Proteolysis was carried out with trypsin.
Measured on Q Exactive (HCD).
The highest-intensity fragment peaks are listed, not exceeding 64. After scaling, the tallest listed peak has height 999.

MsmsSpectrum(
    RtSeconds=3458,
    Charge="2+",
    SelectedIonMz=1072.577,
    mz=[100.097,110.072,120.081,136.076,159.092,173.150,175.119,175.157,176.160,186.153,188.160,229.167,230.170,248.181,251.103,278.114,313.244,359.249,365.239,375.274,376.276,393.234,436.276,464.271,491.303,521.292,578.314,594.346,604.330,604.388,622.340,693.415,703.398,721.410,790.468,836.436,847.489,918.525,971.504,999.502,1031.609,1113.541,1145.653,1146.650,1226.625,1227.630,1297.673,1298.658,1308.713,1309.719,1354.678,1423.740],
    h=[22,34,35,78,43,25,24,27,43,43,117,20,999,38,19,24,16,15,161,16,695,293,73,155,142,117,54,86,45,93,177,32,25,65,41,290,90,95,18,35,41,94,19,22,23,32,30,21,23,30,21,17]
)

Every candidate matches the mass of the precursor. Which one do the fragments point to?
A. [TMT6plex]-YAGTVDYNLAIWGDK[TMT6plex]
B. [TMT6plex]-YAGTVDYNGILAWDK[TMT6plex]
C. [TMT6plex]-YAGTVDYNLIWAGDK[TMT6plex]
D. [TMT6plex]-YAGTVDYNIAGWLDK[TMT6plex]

D

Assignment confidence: 99%
Annotation: 230.170 intact tag | 376.276 y1 | 393.234 b1 | 836.436 b6 | 622.340 b4 | 365.239 a1 | 464.271 b2 | 491.303 y2 | 521.292 b3 | 918.525 y6 | 1113.541 b8 | 604.388 y3 | 847.489 y5 | 594.346 a4 | 136.076 Imm-Y | 436.276 a2 | 721.410 b5 | 604.330 b4-H2O | 159.092 Imm-W | 790.468 y4 | 1031.609 y7 | 999.502 b7 | 693.415 a5 | 1227.630 b9 isotope | 1297.673 b10 | 1309.719 y9 isotope | 703.398 b5-H2O | 278.114 internal YN | 1226.625 b9 | 1308.713 y9 | 1146.650 y8 isotope | 1354.678 b11 | 1145.653 y8 | 971.504 a7 | 1423.740 y10 | 359.249 y1-NH3